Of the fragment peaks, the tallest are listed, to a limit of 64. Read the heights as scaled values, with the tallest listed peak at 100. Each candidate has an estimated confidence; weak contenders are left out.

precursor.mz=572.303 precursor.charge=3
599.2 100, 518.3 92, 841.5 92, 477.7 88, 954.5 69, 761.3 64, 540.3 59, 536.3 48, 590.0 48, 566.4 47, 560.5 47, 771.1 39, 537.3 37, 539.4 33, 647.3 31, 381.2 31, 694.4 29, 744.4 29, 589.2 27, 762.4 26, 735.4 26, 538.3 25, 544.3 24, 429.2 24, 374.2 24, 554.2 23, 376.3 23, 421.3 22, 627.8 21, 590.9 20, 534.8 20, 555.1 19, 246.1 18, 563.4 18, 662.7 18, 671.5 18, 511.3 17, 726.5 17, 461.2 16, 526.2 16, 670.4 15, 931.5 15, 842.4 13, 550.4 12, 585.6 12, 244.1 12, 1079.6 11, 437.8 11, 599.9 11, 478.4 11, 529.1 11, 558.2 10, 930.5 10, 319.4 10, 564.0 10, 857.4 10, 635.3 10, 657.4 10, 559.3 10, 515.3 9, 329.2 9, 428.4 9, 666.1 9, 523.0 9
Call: [+229.1629]-ITSYFLNEGSQAR [0.99]
Elemental formula: C73[13C]4H120N19[15N]O24; Source protein: Ribonuclease H2 subunit A (RNASEH2A, O75792); Species: Homo sapiens
Ions assigned: 599.2 b8^2; 518.3 y5; 841.5 b5; 477.7 b6^2; 954.5 b6; 761.3 y7; 566.4 parent-18^3; 771.1 b12^2; 647.3 y6; 381.2 y7^2; 694.4 b4; 762.4 y7+i; 735.4 b11^2; 374.2 y3; 534.8 b7^2; 246.1 y2; 671.5 b10^2; 511.3 y9^2; 726.5 b11-18^2; 461.2 y4; 842.4 b5+i; 437.8 y8^2; 857.4 y8-17

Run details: Sample from Homo sapiens. Experimental condition: fraction: 18. Enzyme used for proteolysis: trypsin. Acquired on Orbitrap Fusion Lumos with CID. Fragments were measured at unit resolution, so match them within 0.5 m/z.